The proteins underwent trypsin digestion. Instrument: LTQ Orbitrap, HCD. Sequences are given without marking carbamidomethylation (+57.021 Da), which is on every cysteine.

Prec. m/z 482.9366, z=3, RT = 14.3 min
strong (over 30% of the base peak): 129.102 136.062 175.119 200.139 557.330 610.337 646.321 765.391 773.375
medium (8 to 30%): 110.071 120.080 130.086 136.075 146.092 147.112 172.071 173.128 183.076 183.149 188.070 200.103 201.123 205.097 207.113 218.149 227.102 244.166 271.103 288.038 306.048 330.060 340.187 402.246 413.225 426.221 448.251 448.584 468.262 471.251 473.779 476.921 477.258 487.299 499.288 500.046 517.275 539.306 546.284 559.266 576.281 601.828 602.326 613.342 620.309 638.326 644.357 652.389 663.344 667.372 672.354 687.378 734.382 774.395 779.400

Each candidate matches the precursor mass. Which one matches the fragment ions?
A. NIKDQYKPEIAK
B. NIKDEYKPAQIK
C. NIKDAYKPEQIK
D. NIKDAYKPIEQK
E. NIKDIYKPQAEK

Candidate A.

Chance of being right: 0.99
Peak assignments: [(129.10, "y1-H2O"), (200.14, "a2"), (610.34, "y10^2"), (557.33, "y5"), (136.08, "imm(Y)"), (147.11, "y1"), (130.09, "y1-NH3"), (477.26, "precursor-NH3^3"), (218.15, "y2"), (517.28, "int. QYKP"), (546.28, "y9^2"), (471.25, "b4"), (340.19, "int. PEI"), (601.83, "y10-NH3^2"), (201.12, "y2-NH3")]